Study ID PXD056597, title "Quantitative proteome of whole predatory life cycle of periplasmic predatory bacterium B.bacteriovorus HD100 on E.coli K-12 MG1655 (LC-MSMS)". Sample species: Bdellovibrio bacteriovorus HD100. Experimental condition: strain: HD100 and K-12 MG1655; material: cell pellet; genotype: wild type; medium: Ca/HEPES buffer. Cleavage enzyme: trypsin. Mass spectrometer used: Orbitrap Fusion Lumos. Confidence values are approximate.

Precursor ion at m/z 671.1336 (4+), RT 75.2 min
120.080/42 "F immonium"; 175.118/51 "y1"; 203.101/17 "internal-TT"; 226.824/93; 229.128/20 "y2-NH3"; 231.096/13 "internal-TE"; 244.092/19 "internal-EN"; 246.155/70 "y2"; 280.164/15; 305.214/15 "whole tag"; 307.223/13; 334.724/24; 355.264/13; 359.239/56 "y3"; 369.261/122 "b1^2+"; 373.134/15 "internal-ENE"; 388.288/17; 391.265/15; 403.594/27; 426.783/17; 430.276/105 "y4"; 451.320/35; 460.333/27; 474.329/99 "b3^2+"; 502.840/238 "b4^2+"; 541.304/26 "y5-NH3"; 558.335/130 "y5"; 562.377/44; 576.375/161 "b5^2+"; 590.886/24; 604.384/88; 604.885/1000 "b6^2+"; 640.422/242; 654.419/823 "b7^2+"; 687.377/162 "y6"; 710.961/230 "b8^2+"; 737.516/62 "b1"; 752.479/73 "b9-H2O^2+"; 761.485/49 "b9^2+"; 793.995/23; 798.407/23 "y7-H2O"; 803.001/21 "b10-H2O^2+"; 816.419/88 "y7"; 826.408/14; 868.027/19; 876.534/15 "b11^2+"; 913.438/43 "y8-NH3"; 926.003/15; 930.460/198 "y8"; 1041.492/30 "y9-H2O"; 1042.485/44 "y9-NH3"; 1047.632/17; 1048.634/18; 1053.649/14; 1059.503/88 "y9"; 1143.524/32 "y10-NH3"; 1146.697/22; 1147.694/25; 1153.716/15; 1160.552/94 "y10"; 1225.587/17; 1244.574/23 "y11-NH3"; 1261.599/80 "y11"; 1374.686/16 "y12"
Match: (+304.21)-K(+304.21)PIGFGVLTTENEEQALAR
Estimated confidence: high
Modified residues: a TMTpro tag on the N-terminus and a TMTpro tag on K1
Formula: C107[13C]14H199N27[15N]4O36
Precursor error: +0.3 ppm
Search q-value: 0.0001
Neutral mass: 2680.505 Da
Order not fixed by the main ion series: P2-I3